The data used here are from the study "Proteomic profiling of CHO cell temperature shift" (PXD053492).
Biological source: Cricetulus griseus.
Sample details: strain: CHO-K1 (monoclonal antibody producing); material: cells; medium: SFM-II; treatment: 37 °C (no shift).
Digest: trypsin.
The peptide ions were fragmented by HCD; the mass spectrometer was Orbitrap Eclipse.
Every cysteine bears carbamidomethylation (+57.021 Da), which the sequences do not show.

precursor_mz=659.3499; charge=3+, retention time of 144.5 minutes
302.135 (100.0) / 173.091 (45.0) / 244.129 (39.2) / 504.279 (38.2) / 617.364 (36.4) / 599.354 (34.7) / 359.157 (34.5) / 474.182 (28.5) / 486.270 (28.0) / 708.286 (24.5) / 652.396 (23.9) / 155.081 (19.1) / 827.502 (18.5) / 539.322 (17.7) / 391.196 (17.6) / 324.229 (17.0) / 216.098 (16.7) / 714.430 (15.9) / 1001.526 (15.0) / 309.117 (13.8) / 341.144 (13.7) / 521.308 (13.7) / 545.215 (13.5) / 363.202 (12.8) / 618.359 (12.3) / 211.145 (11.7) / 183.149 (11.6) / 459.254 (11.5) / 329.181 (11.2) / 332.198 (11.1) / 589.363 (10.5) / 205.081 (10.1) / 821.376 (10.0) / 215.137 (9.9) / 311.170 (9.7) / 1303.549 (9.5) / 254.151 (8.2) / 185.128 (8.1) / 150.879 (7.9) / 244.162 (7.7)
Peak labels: 205.081 -> y2; 302.135 -> y3; 359.157 -> y4; 474.182 -> y5; 545.215 -> y6; 708.286 -> y7; 821.376 -> y8; 173.091 -> b2; 244.129 -> b3; 391.196 -> b4; 504.279 -> b5; 617.364 -> b6; 714.430 -> b7; 827.502 -> b8; 341.144 -> y4-18; 155.081 -> b2-18; 486.270 -> b5-18; 599.354 -> b6-18; 363.202 -> a4; 183.149 -> internal-LP-28; 211.145 -> internal-LP; 216.098 -> internal-SQ; 311.170 -> internal-LSQ-18; 324.229 -> internal-LLP; 329.181 -> internal-LSQ; 332.198 -> internal-AFL; 539.322 -> internal-PILSQ
Proposed peptides:
  TAAFLLPILSQIYADGPGE (almost certain, 99%)
Elemental formula: C92H142N20O28; Mass error: -1.2 ppm; Intensity explained: 81%; Bond coverage: 14 of 18